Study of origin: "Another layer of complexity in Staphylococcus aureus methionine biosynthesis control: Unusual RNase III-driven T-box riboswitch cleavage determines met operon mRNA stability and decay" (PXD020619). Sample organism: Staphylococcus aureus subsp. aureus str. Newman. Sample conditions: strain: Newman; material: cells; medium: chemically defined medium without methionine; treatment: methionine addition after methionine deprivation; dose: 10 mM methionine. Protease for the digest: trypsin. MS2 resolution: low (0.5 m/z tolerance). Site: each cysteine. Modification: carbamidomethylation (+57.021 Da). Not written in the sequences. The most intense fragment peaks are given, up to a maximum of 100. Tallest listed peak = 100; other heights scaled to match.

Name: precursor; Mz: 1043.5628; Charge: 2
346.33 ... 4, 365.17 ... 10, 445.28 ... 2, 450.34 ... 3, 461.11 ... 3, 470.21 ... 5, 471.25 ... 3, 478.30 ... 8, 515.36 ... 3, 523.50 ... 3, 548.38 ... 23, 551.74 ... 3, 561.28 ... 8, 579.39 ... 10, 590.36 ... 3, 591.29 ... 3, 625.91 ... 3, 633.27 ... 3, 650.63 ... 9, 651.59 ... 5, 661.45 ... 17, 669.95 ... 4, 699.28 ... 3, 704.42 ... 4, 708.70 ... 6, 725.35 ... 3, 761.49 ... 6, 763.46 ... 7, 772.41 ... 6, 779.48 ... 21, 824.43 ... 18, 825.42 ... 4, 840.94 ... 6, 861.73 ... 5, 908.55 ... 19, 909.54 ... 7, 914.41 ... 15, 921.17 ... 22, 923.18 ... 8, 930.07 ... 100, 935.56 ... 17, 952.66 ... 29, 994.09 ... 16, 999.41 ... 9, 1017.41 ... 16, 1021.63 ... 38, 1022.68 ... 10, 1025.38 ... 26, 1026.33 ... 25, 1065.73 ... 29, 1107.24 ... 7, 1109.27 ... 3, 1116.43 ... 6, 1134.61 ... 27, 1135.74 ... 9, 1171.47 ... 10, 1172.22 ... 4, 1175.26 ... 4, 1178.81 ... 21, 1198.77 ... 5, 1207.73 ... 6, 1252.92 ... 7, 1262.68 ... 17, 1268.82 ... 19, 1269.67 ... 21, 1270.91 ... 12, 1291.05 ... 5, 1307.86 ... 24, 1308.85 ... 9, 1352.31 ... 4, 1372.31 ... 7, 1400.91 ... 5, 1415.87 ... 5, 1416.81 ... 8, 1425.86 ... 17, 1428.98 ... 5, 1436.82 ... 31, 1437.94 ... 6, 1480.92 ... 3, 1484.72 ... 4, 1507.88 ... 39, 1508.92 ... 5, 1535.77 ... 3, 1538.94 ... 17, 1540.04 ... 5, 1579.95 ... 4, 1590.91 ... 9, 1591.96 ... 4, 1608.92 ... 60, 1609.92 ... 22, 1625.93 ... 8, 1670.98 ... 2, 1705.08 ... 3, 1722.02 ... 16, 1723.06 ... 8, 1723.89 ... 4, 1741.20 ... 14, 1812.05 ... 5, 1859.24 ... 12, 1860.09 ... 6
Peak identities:
y3+ +AKK: 346.33
y5+ +SD: 548.38
y6+ +I: 661.45
y7+ +Y: 824.43
y8+ +Q: 952.66
y9+ +I: 1065.73
y10+ +I: 1178.81
y11+ +E: 1307.86
y12+ +E: 1436.82
y13+ +A: 1507.88
y14+ +T: 1608.92
y15+ +L: 1722.02
y15++: 861.73
y16+ +H: 1859.24
y16++: 930.07
y17++ +Q: 994.09
b3+ +VQH: 365.17
b4+ +L: 478.30
b5+ +T: 579.39
b6+ +A: 650.63
b7+ +E: 779.48
b8+ +E: 908.55
b9+ +I: 1021.63
b10+ +I: 1134.61
b11+ +Q: 1262.68
b12+ +Y: 1425.86
b13+ +I: 1538.94
b14+ +S: 1625.93
b16+ +DA: 1812.05
y8-NH3+: 935.56
y14-H2O+: 1590.91
y15-NH3+: 1705.08
y16-H2O++: 921.17
b5-H2O+: 561.28
b6-NH3+: 633.27
b7-H2O+: 761.49
a4+: 450.34
b6+ 13C: 651.59
y7+ 13C: 825.42
b8+ 13C: 909.54
b9+ 13C: 1022.68
b10+ 13C: 1135.74
y11+ 13C: 1308.85
y12+ 13C: 1437.94
y13+ 13C: 1508.92
b13+ 13C: 1540.04
y14+ 13C: 1609.92
y16+ 13C: 1860.09
Best match: VQHLTAEEIIQYISDAKK [confident]
Modifications: none | Chemical formula: C93H152N24O30 | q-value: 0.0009 | From protein: 2,3,4,5-tetrahydropyridine-2,6-dicarboxylate N-acetyltransferase (dapH, A6QGU8) | Position in protein: 2-19 | Measured neutral mass: 2085.111 Da